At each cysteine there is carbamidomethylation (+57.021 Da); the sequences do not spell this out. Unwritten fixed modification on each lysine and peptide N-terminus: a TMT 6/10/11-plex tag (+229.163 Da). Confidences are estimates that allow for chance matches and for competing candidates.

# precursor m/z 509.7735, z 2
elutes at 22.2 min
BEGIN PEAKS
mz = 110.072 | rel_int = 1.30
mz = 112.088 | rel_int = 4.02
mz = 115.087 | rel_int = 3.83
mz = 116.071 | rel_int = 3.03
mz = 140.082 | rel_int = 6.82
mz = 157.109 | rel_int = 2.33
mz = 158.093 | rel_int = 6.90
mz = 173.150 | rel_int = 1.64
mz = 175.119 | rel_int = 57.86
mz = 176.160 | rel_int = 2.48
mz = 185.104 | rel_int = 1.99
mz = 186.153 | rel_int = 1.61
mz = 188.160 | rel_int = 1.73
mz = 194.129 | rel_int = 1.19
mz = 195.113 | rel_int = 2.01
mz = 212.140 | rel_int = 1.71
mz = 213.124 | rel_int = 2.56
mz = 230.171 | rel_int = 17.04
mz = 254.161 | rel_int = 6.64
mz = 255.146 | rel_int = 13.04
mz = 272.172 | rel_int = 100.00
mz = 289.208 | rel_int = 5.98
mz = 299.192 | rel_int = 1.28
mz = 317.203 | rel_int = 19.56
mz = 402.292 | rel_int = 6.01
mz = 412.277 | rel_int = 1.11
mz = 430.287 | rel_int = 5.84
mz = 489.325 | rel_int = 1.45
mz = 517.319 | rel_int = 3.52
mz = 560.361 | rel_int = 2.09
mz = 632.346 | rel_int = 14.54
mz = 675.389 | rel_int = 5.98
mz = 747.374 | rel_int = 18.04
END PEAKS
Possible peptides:
  SISDDPR: 99%
PTMs: only the fixed ones
Molecular formula: C39[13C]4H72N11[15N]O16
Precursor error: +3.0 ppm
Explained intensity: 87%
Bonds covered: 6 of 6
From protein: Nebulin-related-anchoring protein (Nrap, Q80XB4)
Protein positions: 1564-1570
Species: Mus musculus
Fragment assignments:
272.172  y2
175.119  y1
317.203  b1
747.374  b5
230.171  whole tag
632.346  b4
255.146  y2-NH3
158.093  y1-NH3
254.161  y2-H2O
402.292  a2
289.208  a1
430.287  b2
112.088  Imm-R-NH3
517.319  b3
157.109  y1-H2O
489.325  a3
412.277  b2-H2O

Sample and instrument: Origin (species): Mus musculus. Experimental condition: material: skeletal muscle. Proteins were cut into peptides with trypsin. These spectra were measured on Q Exactive HF.